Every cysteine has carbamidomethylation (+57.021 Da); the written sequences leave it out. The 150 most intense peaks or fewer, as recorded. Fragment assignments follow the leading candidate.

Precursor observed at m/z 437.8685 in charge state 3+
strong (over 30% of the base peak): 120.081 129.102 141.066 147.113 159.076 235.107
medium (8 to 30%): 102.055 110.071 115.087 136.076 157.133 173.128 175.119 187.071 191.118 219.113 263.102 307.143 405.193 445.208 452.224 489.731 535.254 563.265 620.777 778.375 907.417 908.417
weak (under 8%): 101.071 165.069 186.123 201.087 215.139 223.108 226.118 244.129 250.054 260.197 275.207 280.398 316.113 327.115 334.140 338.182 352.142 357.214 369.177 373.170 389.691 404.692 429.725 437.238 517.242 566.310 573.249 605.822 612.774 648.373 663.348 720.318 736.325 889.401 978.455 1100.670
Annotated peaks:
147.113 y1 +K
307.143 y2 +C
535.254 y4 +EV
663.348 y5 +K
778.375 y6 +D
389.691 y6++
907.417 y7 +E
978.455 y8 +A
489.731 y8++
563.265 y9++ +F
620.777 y10++ +D
187.071 b2 +AD
334.140 b3 +F
129.102 y1-H2O
517.242 y4-H2O
889.401 y7-H2O
445.208 y7-H2O++
159.076 a2
191.118 int FA-CO
201.087 int AE
219.113 int FA
235.107 int DF-CO
244.129 int DK
263.102 int DF
316.113 int AED
357.214 int KEV
373.170 int EDK
102.055 imm. E
120.081 imm. F
908.417 y7 M+1
Suggested sequence: ADFAEDKEVCK
Probability: 99%
Modified residues: only the fixed ones
Molecular formula: C55H86N14O21S
Theoretical neutral mass: 1310.5813 Da
Precursor error: +1.8 ppm
Share of listed intensity explained: 69%
Bonds covered: 9 of 10
Peptide ends: one end was not made by the enzyme
Order not fixed by the main ion series: E8-V9

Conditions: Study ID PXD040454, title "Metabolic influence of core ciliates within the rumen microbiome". Sample from Capra hircus. Recorded for this sample: material: rumen fluid. Digested with trypsin. MS instrument: Q Exactive HF.